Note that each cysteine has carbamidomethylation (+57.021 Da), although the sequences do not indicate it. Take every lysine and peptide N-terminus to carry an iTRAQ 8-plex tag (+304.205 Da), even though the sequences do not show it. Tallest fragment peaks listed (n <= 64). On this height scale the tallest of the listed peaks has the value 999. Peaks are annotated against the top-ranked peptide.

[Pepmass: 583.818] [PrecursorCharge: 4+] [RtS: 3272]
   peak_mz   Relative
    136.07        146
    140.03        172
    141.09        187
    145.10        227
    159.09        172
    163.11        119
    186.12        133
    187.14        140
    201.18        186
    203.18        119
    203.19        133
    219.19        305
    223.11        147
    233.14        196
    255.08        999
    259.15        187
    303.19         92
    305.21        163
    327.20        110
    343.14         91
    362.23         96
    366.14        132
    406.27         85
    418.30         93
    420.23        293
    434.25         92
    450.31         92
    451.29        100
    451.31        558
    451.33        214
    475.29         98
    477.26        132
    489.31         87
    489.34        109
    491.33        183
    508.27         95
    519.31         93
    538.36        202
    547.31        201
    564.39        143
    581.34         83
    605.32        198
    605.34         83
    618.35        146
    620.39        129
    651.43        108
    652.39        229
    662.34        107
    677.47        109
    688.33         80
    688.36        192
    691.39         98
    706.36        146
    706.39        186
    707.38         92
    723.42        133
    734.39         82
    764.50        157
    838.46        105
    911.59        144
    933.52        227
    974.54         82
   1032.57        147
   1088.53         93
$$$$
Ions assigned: y(1) (451.31), b(1) (420.23), y(3) (652.39), y(2) (538.36), b(3) (605.32), b(4)-H2O (688.36), y(4)-NH3 (706.39), cleaved tag (305.21), b(7) (1032.57), b(4) (706.36), y(4) (723.42), b(2) (477.26), y(5) (838.46), y(10)-H2O^2 (691.39), y(7) (1088.53)
Sequences that fit: {"N[Deamidated]GQTLNVLVSYDANSK": 0.99}
Modified residues: deamidation on N1; Molecular formula: C87[13C]14H166N26[15N]2O34; Theoretical neutral mass: 2331.2532 Da; Cleavages seen: 11 of 15; Precursor neutral mass: 2331.243 Da

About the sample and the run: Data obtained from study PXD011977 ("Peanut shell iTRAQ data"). The sample is from Arachis hypogaea. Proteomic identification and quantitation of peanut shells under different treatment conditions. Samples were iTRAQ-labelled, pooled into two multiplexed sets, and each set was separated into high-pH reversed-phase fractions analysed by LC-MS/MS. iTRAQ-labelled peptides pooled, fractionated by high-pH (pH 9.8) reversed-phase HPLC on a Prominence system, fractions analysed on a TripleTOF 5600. Sample details: run type: fraction series; material: shell; extract: high-pH reversed-phase peptide fraction; itraq channels: mixed treatment conditions. Cleavage enzyme: trypsin. MS instrument: TripleTOF 5600.